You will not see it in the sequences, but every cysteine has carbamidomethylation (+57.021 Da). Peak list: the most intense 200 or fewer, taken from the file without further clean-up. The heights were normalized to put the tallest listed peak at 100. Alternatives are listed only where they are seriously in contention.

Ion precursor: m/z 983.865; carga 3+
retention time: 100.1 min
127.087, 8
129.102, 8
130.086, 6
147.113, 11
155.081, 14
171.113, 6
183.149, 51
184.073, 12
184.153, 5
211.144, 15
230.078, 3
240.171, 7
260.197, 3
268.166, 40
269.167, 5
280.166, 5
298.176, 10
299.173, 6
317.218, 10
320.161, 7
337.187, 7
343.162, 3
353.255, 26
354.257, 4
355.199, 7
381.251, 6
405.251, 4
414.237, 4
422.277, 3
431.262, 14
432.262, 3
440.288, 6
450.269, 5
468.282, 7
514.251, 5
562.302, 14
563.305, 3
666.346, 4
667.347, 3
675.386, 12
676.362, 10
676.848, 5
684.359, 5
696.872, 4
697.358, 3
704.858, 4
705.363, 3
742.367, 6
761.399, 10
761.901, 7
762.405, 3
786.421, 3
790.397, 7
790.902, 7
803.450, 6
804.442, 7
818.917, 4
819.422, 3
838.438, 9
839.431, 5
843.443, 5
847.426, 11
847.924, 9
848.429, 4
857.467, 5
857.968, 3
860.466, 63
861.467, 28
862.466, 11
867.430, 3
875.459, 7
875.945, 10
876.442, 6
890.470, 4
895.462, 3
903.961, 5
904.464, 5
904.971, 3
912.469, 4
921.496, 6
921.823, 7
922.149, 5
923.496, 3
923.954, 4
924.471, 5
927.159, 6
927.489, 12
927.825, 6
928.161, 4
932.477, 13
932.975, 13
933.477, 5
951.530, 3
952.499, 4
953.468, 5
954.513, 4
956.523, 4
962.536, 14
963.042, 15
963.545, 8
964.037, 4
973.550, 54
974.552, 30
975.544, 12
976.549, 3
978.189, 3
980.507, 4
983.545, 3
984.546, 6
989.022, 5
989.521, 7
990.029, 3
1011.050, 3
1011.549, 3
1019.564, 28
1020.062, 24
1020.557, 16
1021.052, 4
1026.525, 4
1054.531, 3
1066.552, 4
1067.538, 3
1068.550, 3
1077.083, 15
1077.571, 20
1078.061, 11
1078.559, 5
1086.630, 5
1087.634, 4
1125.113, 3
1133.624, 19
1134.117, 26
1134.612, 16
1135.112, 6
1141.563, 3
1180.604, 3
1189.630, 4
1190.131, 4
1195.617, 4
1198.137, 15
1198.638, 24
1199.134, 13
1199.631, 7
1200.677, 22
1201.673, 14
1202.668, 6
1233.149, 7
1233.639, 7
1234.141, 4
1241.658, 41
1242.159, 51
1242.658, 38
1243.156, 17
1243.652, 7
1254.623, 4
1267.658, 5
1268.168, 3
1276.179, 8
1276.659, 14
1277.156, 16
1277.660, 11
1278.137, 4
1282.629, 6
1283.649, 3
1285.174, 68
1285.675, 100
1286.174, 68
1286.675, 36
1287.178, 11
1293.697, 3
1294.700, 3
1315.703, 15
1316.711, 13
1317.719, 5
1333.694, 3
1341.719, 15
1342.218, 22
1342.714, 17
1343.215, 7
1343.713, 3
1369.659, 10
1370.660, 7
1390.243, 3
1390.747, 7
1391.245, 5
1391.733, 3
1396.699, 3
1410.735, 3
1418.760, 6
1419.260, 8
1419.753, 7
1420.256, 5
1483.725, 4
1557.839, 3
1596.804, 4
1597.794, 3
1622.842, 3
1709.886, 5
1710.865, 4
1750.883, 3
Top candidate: LGPLSSELDNPLREIDNIIGQLMNGLK
Estimated probability: 99%
Calculated mass: 2948.5641 Da
Precursor neutral mass: 2948.573 Da
Annotated peaks: 127.087 (GP-CO internal) | 129.102 (y1-H2O) | 130.086 (y1-NH3) | 147.113 (y1) | 155.081 (GP internal) | 171.113 (b2) | 183.149 (PL-CO internal) | 184.153 (PL-CO internal M+1) | 211.144 (PL internal) | 230.078 (DN internal) | 240.171 (a3) | 260.197 (y2) | 268.166 (b3) | 269.167 (b3 M+1) | 280.166 (PLS-H2O internal) | 298.176 (PLS internal) | 299.173 (IGQ internal) | 317.218 (y3) | 343.162 (LDN internal) | 353.255 (a4) | 354.257 (a4 M+1) | 355.199 (GPLS internal) | 381.251 (b4) | 414.237 (y4-NH3) | 431.262 (y4) | 432.262 (y4 M+1) | 440.288 (a5) | 450.269 (b5-H2O) | 468.282 (b5) | 514.251 (PLSSE internal) | 562.302 (y5) | 563.305 (y5 M+1) | 666.346 (b7-H2O) | 667.347 (b7-H2O M+1) | 675.386 (y6) | 684.359 (b7) | 696.872 (b13(2+)) | 761.399 (b14(2+)) | 761.901 (b14(2+) M+1) | 762.405 (b14(2+) M+2) | 786.421 (y7-NH3) | 803.450 (y7) | 843.443 (y8-NH3) | 857.467 (y15(2+)) | 857.968 (y15(2+) M+1) | 860.466 (y8) | 861.467 (y8 M+1) | 862.466 (y8 M+2) | 875.459 (b16(2+)) | 912.469 (b9) | 923.954 (b17-NH3(2+)) | 927.159 (y25(3+)) | 927.489 (y25(3+) M+1) | 927.825 (y25(3+) M+2) | 928.161 (y25(3+) M+3) | 932.477 (b17(2+)) | 932.975 (b17(2+) M+1) | 933.477 (b17(2+) M+2) | 956.523 (y9-NH3) | 962.536 (y17(2+)) | 963.042 (y17(2+) M+1) | 963.545 (y17(2+) M+2) | 973.550 (y9) | 974.552 (y9 M+1) | 978.189 (precursor-NH3(3+)) | 980.507 (b18-NH3(2+)) | 989.022 (b18(2+)) | 989.521 (b18(2+) M+1) | 990.029 (b18(2+) M+2) | 1011.050 (y18-NH3(2+)) | 1011.549 (y18-NH3(2+) M+1) | 1019.564 (y18(2+)) | 1020.062 (y18(2+) M+1) | 1020.557 (y18(2+) M+2) | 1021.052 (y18(2+) M+3) | 1026.525 (b10) | 1068.550 (y19-NH3(2+)) | 1077.083 (y19(2+)) | 1086.630 (y10) | 1087.634 (y10 M+1) | 1125.113 (y20-NH3(2+)) | 1133.624 (y20(2+)) | 1134.117 (y20(2+) M+1) | 1134.612 (y20(2+) M+2) | 1135.112 (y20(2+) M+3) | 1189.630 (y21-NH3(2+)) | 1190.131 (y21-NH3(2+) M+1) | 1198.137 (y21(2+)) | 1198.638 (y21(2+) M+1) | 1199.134 (y21(2+) M+2) | 1199.631 (y21(2+) M+3) | 1200.677 (y11) | 1201.673 (y11 M+1) | 1202.668 (y11 M+2) | 1233.149 (y22-NH3(2+)) | 1241.658 (y22(2+)) | 1242.159 (y22(2+) M+1) | 1242.658 (y22(2+) M+2) | 1243.156 (y22(2+) M+3) | 1276.179 (y23-H2O(2+)) | 1276.659 (y23-NH3(2+)) | 1277.156 (y23-NH3(2+) M+1) | 1277.660 (y23-NH3(2+) M+2) | 1285.174 (y23(2+)) | 1285.675 (y23(2+) M+1) | 1286.174 (y23(2+) M+2) | 1286.675 (y23(2+) M+3) | 1315.703 (y12) | 1316.711 (y12 M+1) | 1317.719 (y12 M+2) | 1341.719 (y24(2+)) | 1342.218 (y24(2+) M+1) | 1342.714 (y24(2+) M+2) | 1343.215 (y24(2+) M+3) | 1390.243 (y25(2+)) | 1390.747 (y25(2+) M+1) | 1391.245 (y25(2+) M+2) | 1418.760 (y26(2+)) | 1419.260 (y26(2+) M+1) | 1419.753 (y26(2+) M+2) | 1420.256 (y26(2+) M+3) | 1557.839 (y14)

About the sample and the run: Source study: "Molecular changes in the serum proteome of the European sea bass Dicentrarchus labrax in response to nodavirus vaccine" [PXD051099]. The sample was obtained from Dicentrarchus labrax. Enzyme: trypsin. The measurements were made on Orbitrap Exploris 480.